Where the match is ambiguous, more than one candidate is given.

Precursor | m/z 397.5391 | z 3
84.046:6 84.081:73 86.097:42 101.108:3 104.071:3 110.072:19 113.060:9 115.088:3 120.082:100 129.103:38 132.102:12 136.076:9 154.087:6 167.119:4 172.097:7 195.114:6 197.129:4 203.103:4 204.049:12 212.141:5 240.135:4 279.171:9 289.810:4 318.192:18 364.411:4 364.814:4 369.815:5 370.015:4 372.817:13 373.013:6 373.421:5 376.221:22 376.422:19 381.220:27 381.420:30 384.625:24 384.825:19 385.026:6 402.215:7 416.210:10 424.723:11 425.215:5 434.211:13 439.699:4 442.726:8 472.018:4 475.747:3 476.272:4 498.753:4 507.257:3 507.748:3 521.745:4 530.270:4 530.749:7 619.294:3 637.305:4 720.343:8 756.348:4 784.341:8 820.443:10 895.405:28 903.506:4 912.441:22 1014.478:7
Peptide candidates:
* KM[Oxidation]QKENHFL | 0.90
Chemical formula: C52H83N15O15S
Theoretical neutral mass: 1189.5914 Da
Error: +3.4 ppm
Explained intensity: 42%
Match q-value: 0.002
Source protein: Schlafen family member 5 (SLFN5, Q08AF3)
Location: 88-96
Precursor neutral mass: 1189.595 Da
Residues whose order the peaks leave open: K1-E5, N6-H7
Peak assignments:
84.046 6 Imm-E-H2O
84.081 73 Imm-K-NH3
86.097 42 Imm-L/I
101.108 3 a1
104.071 3 unassigned
110.072 19 Imm-H
113.060 9 unassigned
115.088 3 unassigned
120.082 100 Imm-F
129.103 38 unassigned
132.102 12 y1
136.076 9 unassigned
154.087 6 unassigned
167.119 4 unassigned
172.097 7 unassigned
195.114 6 unassigned
197.129 4 unassigned
203.103 4 unassigned
204.049 12 unassigned
212.141 5 b2-CH4SO
240.135 4 unassigned
279.171 9 y2
289.810 4 unassigned
318.192 18 unassigned
364.411 4 unassigned
364.814 4 unassigned
369.815 5 unassigned
370.015 4 unassigned
372.817 13 unassigned
373.013 6 unassigned
373.421 5 unassigned
376.221 22 unassigned
376.422 19 unassigned
381.220 27 unassigned
381.420 30 unassigned
384.625 24 unassigned
384.825 19 unassigned
385.026 6 unassigned
402.215 7 unassigned
416.210 10 unassigned
424.723 11 unassigned
425.215 5 unassigned
434.211 13 unassigned
439.699 4 unassigned
442.726 8 unassigned
472.018 4 unassigned
475.747 3 unassigned
476.272 4 unassigned
498.753 4 unassigned
507.257 3 unassigned
507.748 3 unassigned
521.745 4 b8-NH3^2+
530.270 4 y4
530.749 7 unassigned
619.294 3 unassigned
637.305 4 unassigned
720.343 8 unassigned
756.348 4 unassigned
784.341 8 unassigned
820.443 10 unassigned
895.405 28 b7-NH3
903.506 4 unassigned
912.441 22 b7
1014.478 7 unassigned

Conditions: The biological source of the sample is Homo sapiens. Experimental condition: extract: MHC class I immunoprecipitated peptides. There was no protease digestion in this experiment. Instrument for these spectra: orbitrap.